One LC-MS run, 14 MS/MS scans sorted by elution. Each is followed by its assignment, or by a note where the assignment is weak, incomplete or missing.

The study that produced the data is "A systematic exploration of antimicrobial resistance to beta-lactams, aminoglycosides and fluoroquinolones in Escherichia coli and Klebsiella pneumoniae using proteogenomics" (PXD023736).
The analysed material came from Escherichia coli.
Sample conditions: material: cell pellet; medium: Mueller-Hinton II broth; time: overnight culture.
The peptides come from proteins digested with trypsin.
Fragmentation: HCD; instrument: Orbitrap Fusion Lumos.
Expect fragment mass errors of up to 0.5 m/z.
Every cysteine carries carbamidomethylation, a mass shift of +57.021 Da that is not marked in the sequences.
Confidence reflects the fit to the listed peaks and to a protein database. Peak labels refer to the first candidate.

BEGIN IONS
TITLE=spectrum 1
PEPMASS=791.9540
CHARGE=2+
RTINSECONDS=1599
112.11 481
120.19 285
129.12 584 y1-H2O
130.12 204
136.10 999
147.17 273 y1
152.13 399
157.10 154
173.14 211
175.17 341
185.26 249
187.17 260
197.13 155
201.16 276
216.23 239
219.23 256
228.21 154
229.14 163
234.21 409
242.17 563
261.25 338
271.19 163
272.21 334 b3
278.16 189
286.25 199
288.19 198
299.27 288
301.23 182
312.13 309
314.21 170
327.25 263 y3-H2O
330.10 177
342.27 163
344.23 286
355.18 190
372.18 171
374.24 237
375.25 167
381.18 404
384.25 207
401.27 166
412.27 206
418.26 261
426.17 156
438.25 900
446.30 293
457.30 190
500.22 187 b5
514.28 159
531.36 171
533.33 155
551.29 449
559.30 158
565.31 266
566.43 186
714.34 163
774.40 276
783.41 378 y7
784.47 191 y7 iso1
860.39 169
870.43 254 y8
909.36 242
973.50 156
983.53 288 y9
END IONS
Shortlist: {"SAIVEVLSPGQRPTK picked at isotope +1": 0.60, "ALAVARTLADSPEIR": 0.05}
More than one sequence is compatible with the scan.

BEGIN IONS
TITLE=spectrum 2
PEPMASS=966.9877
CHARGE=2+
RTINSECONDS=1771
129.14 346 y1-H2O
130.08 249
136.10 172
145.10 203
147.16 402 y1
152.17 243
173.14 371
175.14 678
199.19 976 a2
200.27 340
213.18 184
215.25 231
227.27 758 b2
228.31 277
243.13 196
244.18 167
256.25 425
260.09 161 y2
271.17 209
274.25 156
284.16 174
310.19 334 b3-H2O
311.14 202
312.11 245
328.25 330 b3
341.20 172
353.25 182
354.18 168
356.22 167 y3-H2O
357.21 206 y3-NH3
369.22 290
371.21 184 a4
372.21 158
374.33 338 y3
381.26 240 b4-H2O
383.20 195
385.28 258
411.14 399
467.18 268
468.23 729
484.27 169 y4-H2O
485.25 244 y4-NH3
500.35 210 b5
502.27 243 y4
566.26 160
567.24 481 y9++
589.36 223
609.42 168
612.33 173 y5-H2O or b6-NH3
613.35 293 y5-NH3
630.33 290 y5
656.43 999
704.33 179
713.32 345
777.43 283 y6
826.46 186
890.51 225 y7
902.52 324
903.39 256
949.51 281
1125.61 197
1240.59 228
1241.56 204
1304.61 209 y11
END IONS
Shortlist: {"LITATEN[Deamidated]GNQLM[Oxidation]QQNIK": 0.70, "LITATENGN[Deamidated]QLM[Oxidation]QQNIK": 0.15}
Protein: Mechanosensitive channel MscK (mscK, P77338)
Position in protein: 301-317
Protein's organism: Escherichia coli

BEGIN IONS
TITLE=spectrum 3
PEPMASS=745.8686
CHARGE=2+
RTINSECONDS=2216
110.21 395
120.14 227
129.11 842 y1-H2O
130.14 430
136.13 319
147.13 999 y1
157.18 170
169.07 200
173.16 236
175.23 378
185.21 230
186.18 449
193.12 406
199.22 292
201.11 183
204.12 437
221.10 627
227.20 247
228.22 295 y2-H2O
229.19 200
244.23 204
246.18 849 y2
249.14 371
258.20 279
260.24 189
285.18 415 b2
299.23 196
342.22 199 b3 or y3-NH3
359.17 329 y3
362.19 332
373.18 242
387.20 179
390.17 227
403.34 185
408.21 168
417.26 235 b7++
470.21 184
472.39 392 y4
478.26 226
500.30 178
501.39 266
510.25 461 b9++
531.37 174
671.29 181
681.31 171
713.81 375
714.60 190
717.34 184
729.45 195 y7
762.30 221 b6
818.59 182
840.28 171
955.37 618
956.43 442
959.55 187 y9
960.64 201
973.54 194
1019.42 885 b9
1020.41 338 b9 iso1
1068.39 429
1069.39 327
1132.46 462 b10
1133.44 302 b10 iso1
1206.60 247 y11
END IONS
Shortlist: {"HM[Oxidation]GW[Trp->Kynurenin]TEAADLIVK": 0.90}
Modifications: oxidation on M2 and oxidation to kynurenine on W4
Calculated mass: 1489.7235 Da
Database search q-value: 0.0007
Protein: Isocitrate dehydrogenase [NADP] (icd, P08200)
Position in protein: 366-378
Protein's organism: Escherichia coli

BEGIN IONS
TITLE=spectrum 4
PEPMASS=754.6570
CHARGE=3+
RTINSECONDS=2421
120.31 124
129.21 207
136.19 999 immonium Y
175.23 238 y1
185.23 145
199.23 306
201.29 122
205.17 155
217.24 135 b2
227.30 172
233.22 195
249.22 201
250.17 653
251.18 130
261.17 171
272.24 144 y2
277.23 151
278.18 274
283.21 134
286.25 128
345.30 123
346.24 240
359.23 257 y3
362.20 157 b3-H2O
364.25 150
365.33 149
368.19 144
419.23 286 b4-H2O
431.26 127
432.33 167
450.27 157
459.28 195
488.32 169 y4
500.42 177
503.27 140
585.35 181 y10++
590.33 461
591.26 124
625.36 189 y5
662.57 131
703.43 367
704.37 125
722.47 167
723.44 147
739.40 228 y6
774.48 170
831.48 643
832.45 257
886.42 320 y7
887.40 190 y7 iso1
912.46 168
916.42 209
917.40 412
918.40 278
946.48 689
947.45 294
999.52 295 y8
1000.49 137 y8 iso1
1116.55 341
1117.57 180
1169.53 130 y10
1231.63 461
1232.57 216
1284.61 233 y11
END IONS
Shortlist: {"ESYGM[Oxidation]YACN[Deamidated]GILFNHESPR": 0.90}
Modifications: oxidation on M5 and deamidation on N9
Calculated mass: 2260.9518 Da
Protein: GDP-mannose 4,6-dehydratase (gmd, P0AC90)
Position in protein: 173-191
Protein's organism: Escherichia coli

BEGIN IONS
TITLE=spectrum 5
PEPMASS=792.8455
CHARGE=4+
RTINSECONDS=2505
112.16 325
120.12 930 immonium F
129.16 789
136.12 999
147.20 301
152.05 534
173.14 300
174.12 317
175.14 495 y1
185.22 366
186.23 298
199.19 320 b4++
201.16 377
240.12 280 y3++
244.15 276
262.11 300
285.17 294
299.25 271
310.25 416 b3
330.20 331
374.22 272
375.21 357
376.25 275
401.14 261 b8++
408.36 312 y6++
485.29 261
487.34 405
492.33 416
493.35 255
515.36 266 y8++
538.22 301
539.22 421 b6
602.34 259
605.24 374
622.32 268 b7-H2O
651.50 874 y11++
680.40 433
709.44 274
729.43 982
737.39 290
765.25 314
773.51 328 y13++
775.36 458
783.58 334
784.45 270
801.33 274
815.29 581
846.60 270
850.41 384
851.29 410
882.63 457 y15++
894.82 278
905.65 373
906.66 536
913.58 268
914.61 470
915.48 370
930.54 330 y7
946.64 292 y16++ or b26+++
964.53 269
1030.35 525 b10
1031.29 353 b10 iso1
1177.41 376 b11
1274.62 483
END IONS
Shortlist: {"HDGSAATCDDFVQAM[Oxidation]EDASNVDLSHFRR picked at isotope +1": 0.95}
Modifications: oxidation on M15
Calculated mass: 3166.3469 Da
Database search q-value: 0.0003
Protein: Aminopeptidase N (pepN, P04825)
Position in protein: 411-438
Protein's organism: Escherichia coli

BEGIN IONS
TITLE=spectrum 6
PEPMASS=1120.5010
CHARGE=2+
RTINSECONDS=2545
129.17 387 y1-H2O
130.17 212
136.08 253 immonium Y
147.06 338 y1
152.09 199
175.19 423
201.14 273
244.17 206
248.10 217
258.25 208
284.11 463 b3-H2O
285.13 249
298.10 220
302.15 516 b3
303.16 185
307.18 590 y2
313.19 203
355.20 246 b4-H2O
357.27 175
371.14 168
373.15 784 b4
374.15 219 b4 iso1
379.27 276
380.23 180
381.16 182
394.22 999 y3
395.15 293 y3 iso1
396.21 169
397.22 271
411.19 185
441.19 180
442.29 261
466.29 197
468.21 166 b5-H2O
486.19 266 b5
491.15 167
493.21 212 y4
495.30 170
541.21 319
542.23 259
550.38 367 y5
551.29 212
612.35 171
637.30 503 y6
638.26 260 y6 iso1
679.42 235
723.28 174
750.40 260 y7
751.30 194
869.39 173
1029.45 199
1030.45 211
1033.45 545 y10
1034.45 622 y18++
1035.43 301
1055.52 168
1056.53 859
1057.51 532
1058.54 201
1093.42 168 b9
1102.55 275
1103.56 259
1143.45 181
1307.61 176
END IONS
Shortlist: {"DGEALYM[Oxidation]HCLPADISGVSCK picked at isotope +1": 0.99}
Modifications: oxidation on M7
Calculated mass: 2237.9755 Da
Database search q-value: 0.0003

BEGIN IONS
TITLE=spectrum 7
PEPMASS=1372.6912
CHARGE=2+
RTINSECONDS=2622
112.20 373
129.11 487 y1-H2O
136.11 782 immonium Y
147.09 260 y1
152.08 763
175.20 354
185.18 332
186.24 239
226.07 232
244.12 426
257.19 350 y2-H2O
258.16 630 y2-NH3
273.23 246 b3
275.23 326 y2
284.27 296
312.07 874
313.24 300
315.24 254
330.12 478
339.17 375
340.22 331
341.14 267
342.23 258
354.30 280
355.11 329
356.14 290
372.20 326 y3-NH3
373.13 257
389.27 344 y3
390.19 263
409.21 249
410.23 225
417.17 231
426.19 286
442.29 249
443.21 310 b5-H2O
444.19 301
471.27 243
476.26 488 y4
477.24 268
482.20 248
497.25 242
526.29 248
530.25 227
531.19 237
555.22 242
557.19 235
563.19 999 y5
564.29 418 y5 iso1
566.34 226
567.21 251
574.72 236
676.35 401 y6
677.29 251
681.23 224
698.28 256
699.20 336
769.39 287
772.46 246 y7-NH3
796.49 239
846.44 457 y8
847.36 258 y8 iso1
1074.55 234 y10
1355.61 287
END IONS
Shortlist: {"ANSSTTTAAEPLKM[Oxidation]SYVEGLLSSNQK picked at isotope +1": 0.90}
Modifications: oxidation on M14
Calculated mass: 2742.3382 Da
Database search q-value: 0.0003
Protein: Phosphate acetyltransferase (pta, P0A9M8)
Position in protein: 59-84
Protein's organism: Escherichia coli

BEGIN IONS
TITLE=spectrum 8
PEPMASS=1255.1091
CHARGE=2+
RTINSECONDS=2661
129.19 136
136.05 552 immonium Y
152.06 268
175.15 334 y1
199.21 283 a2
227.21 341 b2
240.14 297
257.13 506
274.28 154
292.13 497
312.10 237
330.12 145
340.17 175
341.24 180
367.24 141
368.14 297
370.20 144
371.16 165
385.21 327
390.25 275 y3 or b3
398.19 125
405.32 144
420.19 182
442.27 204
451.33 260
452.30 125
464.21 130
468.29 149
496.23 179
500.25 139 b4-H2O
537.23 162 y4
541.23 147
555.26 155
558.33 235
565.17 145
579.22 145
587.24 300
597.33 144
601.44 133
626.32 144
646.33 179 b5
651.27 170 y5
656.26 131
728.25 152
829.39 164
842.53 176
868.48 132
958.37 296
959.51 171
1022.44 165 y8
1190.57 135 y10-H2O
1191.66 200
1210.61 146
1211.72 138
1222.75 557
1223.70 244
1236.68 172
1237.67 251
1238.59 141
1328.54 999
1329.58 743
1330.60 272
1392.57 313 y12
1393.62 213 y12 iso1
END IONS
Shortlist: {"ILYQQQQTLPSADELENM[Oxidation]TNR picked at isotope +1": 0.70}

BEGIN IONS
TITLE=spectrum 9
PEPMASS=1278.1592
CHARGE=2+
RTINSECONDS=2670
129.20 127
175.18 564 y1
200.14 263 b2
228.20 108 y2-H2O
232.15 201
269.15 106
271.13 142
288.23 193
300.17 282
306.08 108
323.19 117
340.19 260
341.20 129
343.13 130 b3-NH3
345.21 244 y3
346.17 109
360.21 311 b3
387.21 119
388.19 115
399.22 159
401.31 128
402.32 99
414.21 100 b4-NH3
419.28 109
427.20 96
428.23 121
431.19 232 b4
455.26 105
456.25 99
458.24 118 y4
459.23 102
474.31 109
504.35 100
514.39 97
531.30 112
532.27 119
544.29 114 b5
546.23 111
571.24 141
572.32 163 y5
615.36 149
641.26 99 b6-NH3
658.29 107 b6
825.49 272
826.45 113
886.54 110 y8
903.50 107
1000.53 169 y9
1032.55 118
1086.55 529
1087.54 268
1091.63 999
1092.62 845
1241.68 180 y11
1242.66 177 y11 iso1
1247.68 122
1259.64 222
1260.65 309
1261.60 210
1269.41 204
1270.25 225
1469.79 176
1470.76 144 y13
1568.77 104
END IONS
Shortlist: {"AQCAINIESPNDKLNSNLNLVAR picked at isotope +1": 0.95, "AQCAINIESPN[Deamidated]DKLNSNLNLVAR": 0.05}
Deamidation and a 13C precursor both add about 1 Da.
Modifications: only the fixed ones
Calculated mass: 2553.2969 Da
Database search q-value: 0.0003
Protein: Protein YhjJ (yhjJ, P37648)
Position in protein: 334-356
Protein's organism: Escherichia coli

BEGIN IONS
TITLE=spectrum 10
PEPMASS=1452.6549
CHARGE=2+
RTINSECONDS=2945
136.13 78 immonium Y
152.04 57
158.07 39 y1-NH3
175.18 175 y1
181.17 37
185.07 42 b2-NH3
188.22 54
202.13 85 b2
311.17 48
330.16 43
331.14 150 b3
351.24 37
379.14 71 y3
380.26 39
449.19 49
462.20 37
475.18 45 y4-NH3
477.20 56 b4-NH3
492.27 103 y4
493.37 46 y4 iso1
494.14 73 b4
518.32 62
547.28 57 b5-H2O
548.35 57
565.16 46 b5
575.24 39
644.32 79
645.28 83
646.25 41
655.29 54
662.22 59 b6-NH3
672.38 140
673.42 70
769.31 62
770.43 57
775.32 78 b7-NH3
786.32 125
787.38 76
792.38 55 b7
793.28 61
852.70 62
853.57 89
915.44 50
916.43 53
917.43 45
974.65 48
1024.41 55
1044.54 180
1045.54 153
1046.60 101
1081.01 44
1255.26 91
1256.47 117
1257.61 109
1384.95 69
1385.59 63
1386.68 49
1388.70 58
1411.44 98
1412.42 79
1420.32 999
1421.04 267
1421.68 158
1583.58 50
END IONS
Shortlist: {"SNEYANLVGGERYEPDEENPM[Oxidation]LGFR picked at isotope +2": 0.55, "SNEYAN[Deamidated]LVGGERYEPDEENPM[Oxidation]LGFR picked at isotope +1": 0.35}
Deamidation and a 13C precursor both add about 1 Da.
Protein: Phosphoenolpyruvate synthase (ppsA, P23538)
Position in protein: 584-608
Protein's organism: Escherichia coli

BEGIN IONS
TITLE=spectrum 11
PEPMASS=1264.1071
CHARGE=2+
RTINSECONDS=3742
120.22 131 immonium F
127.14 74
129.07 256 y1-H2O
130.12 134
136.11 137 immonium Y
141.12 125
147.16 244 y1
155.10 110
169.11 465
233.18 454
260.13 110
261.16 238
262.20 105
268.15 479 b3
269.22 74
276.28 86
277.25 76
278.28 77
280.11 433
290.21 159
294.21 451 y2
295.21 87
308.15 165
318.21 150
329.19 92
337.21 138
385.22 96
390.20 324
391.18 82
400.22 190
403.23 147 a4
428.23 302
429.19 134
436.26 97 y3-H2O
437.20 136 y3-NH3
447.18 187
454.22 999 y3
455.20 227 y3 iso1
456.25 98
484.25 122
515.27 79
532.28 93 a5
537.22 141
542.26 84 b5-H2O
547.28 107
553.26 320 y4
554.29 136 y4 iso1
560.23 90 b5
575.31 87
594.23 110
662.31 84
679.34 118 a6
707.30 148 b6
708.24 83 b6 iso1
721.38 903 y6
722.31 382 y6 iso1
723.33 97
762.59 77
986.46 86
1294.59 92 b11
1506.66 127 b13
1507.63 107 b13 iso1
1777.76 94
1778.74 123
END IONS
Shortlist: {"LGPYEFICTGRPDEGIPAVCFK picked at isotope +1": 0.40}

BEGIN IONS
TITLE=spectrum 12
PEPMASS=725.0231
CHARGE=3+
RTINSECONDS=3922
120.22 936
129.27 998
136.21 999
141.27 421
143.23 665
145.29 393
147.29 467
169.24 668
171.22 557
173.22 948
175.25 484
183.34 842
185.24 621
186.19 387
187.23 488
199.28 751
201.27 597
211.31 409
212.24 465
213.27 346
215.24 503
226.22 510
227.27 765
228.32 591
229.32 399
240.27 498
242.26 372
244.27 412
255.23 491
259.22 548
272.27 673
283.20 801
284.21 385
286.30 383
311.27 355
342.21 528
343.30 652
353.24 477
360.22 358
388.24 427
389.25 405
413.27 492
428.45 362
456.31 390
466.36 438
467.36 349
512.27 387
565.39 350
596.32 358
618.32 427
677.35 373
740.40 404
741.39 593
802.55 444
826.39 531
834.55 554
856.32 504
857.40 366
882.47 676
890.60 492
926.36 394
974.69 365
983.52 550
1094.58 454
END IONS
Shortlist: unassigned

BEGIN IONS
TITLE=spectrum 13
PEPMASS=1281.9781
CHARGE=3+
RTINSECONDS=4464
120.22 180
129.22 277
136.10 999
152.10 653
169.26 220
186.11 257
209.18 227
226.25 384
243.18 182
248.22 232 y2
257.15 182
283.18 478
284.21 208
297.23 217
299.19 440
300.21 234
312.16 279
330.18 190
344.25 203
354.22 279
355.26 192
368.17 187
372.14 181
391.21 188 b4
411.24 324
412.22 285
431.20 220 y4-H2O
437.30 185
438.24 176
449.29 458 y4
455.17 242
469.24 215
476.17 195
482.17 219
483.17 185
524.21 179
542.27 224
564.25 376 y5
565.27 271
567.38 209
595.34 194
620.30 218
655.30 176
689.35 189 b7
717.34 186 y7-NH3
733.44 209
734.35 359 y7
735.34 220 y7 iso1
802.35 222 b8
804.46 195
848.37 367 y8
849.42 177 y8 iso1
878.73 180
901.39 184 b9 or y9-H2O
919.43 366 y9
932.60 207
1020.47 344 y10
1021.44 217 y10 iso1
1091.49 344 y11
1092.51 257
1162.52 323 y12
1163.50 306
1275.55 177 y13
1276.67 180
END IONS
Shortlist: {"FAGDLGQLVAGQIM[Oxidation]QSPAGKTPQGQALAATANGIDSNTK picked at isotope +1": 0.45, "FAGDLGQLVAGQ[Deamidated]IM[Oxidation]QSPAGKTPQGQALAATANGIDSNTK": 0.15, "FAGDLGQLVAGQIM[Oxidation]Q[Deamidated]SPAGKTPQGQALAATANGIDSNTK": 0.10, "FAGDLGQLVAGQIM[Oxidation]QSPAGKTPQ[Deamidated]GQALAATANGIDSNTK": 0.05}
Deamidation and a 13C precursor both add about 1 Da.

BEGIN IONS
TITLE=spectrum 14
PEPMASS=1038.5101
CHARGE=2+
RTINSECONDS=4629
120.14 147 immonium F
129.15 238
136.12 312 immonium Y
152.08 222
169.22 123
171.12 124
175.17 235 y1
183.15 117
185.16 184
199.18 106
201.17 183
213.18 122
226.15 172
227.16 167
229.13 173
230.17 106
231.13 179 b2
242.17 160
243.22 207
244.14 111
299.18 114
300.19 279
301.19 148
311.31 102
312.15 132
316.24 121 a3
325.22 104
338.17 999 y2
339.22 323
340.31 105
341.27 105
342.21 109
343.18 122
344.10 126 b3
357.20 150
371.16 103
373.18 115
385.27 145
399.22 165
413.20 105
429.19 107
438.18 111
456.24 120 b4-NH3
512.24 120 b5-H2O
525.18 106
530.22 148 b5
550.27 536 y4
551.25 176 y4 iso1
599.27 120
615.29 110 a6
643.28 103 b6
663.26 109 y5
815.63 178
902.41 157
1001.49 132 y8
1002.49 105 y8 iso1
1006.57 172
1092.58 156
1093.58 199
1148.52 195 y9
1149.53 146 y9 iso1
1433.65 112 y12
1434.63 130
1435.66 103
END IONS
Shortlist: {"N[Deamidated]DIEGLATLFSNHIPDYR": 0.80}